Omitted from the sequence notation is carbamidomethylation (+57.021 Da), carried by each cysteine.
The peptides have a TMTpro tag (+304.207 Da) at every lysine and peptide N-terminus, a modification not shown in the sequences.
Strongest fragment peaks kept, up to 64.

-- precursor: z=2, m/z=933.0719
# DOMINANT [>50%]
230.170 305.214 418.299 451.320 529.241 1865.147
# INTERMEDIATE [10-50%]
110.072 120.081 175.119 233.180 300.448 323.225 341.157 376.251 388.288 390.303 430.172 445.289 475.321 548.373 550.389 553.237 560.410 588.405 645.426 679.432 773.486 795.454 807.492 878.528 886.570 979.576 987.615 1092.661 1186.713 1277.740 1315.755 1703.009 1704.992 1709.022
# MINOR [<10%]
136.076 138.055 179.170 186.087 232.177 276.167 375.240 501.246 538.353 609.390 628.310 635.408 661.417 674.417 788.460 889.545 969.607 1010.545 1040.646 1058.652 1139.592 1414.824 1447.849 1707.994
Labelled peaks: 451.320 is y(1) | 550.389 is y(2) | 679.432 is y(3) | 807.492 is y(4) | 878.528 is y(5) | 979.576 is y(6) | 1092.661 is y(7) | 1277.740 is y(9) | 1447.849 is y(11) | 418.299 is b(1) | 475.321 is b(2) | 588.405 is b(3) | 645.426 is b(4) | 773.486 is b(5) | 886.570 is b(6) | 987.615 is b(7) | 1058.652 is b(8) | 1186.713 is b(9) | 1315.755 is b(10) | 1414.824 is b(11) | 661.417 is y(3)-18 | 969.607 is b(7)-18 | 1040.646 is b(8)-18 | 390.303 is a(1) | 560.410 is a(3) | 1865.147 is p | 186.087 is int(GQ) | 305.214 is intact tag
Best candidate: LGIGQLTAQEVK, confident
Modifications: only the fixed ones
Formula: C71[13C]14H147N17[15N]4O24
Error: +0.7 ppm
Cleavages seen: 11 of 11
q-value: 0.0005
Taxon: Homo sapiens
Order not fixed by the main ion series: none

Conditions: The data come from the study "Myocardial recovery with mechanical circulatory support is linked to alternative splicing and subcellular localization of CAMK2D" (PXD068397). The specimen is from Homo sapiens. The protease here was trypsin. The mass spectrometer was Q Exactive HF-X. Fragment m/z values are singly charged equivalents where a charge could be assigned, and as recorded otherwise.